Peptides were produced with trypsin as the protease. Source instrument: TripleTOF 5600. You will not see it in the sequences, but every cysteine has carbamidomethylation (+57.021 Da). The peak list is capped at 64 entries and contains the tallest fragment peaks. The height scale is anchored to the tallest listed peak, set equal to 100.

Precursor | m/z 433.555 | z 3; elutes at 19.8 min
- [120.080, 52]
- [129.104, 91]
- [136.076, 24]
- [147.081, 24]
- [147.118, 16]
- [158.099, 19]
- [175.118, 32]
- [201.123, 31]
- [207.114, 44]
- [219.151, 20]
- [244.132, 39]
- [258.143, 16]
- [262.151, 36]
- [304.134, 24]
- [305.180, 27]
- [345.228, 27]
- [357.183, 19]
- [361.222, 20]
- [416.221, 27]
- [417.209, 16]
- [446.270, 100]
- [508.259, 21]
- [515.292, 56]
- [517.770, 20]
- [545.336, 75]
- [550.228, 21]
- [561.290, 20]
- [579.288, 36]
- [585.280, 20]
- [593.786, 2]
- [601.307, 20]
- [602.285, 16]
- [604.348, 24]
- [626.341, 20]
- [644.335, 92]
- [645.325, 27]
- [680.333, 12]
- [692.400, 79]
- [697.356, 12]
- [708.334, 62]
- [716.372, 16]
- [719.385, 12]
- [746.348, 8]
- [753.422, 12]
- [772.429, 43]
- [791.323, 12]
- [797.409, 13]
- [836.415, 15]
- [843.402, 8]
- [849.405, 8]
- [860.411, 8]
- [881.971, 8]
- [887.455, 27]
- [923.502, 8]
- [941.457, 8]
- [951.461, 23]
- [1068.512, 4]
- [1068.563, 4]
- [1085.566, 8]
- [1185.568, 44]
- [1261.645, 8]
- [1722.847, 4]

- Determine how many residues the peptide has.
  11 residues long.

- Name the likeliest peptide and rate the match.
  LSFDKEAM(ox)VSR
Probability correct: 0.90

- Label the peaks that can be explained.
  175.118: y1
262.151: y2
361.222: y3
508.259: y4
579.288: y5
708.334: y6
836.415: y7
951.461: y8
1185.568: y10
201.123: b2
515.292: y5-CH4SO
561.290: y5-H2O
644.335: y6-CH4SO
772.429: y7-CH4SO
887.455: y8-CH4SO
120.080: immonium F

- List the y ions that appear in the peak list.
  y1, y2, y3, y4, y5, y6, y7, y8 and y10.

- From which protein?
  Transaldolase (A0A8C2DHP3), residues 152 to 162 (not unique: other genes encoding it, 4).